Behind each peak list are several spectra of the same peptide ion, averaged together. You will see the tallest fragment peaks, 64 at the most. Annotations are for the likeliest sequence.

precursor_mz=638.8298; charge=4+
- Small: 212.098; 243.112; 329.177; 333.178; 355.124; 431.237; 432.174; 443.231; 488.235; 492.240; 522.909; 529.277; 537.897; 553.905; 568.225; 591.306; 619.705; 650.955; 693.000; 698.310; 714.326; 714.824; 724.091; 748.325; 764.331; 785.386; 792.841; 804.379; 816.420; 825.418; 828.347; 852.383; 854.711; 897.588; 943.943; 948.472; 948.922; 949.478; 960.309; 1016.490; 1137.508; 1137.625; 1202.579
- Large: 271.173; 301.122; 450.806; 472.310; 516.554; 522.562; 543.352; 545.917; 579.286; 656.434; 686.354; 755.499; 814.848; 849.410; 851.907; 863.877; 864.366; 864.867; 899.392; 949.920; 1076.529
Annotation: y6 656.434; y5 543.352; b16^2 899.392; y7 755.499; b15^2 863.877; b15^2 2nd isotope 864.867; y4 472.310; b20^2 1076.529; y2-17 271.173; b15^2 isotope 864.366; b13^2 748.325; b17^2 948.922; y9 897.588; b14^2 828.347
Putative IDs:
- HALHSNC[+57.0215]RPSSFTC[+57.0215]AAVLAALLR	90%
Share of listed intensity explained: 38%
Cleavages seen: 8 of 22
Order taken from the database: H1-T13, L21-R23

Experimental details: The sample under study is from Zea mays. Method used for fragmentation: CID.